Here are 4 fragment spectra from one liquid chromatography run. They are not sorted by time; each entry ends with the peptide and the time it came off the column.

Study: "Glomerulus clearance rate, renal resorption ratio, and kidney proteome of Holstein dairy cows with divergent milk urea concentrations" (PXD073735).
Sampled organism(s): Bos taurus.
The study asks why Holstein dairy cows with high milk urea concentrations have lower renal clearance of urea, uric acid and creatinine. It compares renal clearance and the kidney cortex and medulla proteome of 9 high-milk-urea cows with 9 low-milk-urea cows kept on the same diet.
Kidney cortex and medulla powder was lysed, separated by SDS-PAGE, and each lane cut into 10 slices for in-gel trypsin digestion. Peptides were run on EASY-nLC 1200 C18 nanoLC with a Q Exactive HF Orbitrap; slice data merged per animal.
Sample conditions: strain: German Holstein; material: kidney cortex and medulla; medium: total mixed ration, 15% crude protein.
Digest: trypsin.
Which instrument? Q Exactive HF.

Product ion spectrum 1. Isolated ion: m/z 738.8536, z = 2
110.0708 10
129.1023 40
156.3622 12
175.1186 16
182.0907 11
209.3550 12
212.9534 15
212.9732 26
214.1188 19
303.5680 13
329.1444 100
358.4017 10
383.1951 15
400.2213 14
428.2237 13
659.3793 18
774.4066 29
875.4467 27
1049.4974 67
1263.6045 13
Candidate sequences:
1. VNDVC(pam)TN(deam)GQDLVK	high
Identified fragments:
ion	m/z
y6	659.38
y7	774.41
y8	875.45
y9	1049.50
y11	1263.60
b2	214.12
b3	329.14
y1-H2O	129.10
Recorded at 37.9 min

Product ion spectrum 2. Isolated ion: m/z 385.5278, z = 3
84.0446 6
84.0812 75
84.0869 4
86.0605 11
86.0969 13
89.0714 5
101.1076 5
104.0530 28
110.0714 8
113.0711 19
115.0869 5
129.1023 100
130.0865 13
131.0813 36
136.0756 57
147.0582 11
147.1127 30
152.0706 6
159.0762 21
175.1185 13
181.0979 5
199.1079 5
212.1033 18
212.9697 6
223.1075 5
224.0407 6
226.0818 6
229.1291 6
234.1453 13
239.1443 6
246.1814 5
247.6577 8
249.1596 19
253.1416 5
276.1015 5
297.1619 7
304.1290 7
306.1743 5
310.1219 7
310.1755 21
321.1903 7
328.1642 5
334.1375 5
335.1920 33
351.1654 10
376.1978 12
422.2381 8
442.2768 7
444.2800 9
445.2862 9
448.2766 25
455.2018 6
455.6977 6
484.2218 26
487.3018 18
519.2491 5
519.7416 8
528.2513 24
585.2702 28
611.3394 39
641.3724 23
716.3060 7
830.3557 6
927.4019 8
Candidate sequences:
1. VKPNMTC(pam)YK	high
Identified fragments:
ion	m/z
y1	147.11
y2	310.18
y3	484.22
y4	585.27
y5	716.31
y6	830.36
y7	927.40
y8^2	528.25
y1-H2O	129.10
y1-NH3	130.09
y7-H2O^2	455.20
y7-NH3^2	455.70
y8-H2O^2	519.25
y8-NH3^2	519.74
b4-NH3	422.24
immonium K-NH3	84.08
immonium K	101.11
immonium M	104.05
immonium Y	136.08
Recorded at 16.6 min

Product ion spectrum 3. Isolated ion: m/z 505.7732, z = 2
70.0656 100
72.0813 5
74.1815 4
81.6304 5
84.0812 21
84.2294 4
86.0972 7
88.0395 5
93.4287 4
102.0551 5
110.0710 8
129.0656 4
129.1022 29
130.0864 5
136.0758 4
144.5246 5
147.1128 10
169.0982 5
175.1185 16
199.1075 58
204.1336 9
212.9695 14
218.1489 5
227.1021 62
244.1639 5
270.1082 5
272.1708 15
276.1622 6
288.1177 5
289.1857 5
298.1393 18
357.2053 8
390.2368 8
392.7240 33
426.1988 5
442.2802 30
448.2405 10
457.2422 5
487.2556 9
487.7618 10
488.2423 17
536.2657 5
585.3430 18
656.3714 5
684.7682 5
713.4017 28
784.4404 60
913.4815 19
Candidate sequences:
1. PEAGAGQKPR	high
Identified fragments:
ion	m/z
y1	175.12
y2	272.17
y5	585.34
y7	713.40
y7^2	357.21
y8	784.44
y8^2	392.72
y9	913.48
y9^2	457.24
b2	227.10
b3	298.14
b5	426.20
y9-H2O^2	448.24
a2	199.11
int(AG)	129.07
immonium P	70.07
immonium K-NH3	84.08
immonium E	102.06
Recorded at 12.3 min

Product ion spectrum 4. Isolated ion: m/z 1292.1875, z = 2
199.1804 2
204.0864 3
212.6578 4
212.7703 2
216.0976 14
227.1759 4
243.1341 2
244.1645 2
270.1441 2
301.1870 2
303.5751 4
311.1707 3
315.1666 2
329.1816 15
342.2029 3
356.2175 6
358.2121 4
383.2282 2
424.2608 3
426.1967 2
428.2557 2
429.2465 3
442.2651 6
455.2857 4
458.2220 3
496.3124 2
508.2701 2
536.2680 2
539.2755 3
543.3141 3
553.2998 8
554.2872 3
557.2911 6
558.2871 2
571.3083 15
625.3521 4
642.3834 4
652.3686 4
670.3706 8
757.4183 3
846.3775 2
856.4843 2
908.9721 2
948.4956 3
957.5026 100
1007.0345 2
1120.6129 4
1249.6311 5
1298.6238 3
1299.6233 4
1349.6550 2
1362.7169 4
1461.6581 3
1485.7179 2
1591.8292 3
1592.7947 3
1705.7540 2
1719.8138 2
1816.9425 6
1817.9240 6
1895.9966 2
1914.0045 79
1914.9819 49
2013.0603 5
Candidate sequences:
1. SQLLEVPPQTQLEYTVTNLAGGPK	high
Identified fragments:
ion	m/z
y2	244.16
y3	301.19
y4	358.21
y5	429.25
y8	757.42
y9	856.48
y11	1120.61
y12	1249.63
y13	1362.72
y15	1591.83
y17	1816.94
y17^2	908.97
y18	1914.00
y18^2	957.50
y19	2013.06
y19^2	1007.03
b2	216.10
b3	329.18
b4	442.27
b5	571.31
b6	670.37
y18-H2O	1896.00
y18-H2O^2	948.50
b3-H2O	311.17
b4-H2O	424.26
b5-H2O	553.30
b5-NH3	554.29
b6-H2O	652.37
a5	543.31
a6	642.38
int(LL-CO)	199.18
int(LL)	227.18
int(LE)	243.13
int(VTN)	315.17
int(LEV)	342.20
int(LLE)	356.22
int(LLEV)	455.29
Recorded at 79.7 min